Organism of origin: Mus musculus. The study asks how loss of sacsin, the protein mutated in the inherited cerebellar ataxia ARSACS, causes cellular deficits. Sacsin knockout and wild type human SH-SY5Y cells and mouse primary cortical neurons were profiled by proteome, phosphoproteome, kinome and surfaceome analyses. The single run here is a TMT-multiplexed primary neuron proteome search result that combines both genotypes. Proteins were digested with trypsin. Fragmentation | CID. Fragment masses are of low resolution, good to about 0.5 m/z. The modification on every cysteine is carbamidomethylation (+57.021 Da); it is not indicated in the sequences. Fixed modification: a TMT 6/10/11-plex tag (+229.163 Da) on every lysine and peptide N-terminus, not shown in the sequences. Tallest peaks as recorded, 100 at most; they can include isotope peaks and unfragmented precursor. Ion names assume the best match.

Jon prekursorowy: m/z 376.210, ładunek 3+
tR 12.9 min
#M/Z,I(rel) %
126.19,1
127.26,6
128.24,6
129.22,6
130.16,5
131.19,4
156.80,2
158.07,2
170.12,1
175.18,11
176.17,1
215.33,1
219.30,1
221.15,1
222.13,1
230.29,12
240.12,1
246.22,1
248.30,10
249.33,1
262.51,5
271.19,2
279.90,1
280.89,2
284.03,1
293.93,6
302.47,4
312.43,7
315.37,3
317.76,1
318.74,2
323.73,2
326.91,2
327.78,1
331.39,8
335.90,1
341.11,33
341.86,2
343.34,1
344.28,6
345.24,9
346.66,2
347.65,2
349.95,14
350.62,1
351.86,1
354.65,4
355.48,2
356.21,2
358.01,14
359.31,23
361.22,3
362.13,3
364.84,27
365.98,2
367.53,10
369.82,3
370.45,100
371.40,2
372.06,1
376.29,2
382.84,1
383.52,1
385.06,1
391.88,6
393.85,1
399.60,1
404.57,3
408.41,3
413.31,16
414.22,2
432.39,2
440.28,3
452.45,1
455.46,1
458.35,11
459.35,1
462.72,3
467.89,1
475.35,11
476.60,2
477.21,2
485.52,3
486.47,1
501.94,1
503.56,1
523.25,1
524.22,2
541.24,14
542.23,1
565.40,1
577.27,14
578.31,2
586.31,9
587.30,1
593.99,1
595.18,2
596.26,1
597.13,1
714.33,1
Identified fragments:
175.18 y1 +R
413.31 y3 +TH
541.24 y4 +Q
391.88 y6^2 +LQ
345.24 b1 +D
458.35 b2 +L
586.31 b3 +Q
358.01 b4^2 +Q
408.41 b5^2 +T
440.28 b2-H2O
370.45 parent-H2O^3
414.22 y3 iso1
459.35 b2 iso1
542.23 y4 iso1
587.30 b3 iso1
Possible peptides:
1. DLQQTHR - 99%
Modifications: only the fixed ones
Elemental formula: C44[13C]4H80N15[15N]O15
Calculated monoisotopic mass: 1125.6094 Da
Intensity explained: 38%
Bonds covered: 6 of 6
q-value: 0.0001
Source protein: Guanine nucleotide-binding protein G(olf) subunit alpha (Gnal, Q66L47)
Position in protein: 105-111
Species: Mus musculus
Residues the ladder does not order: none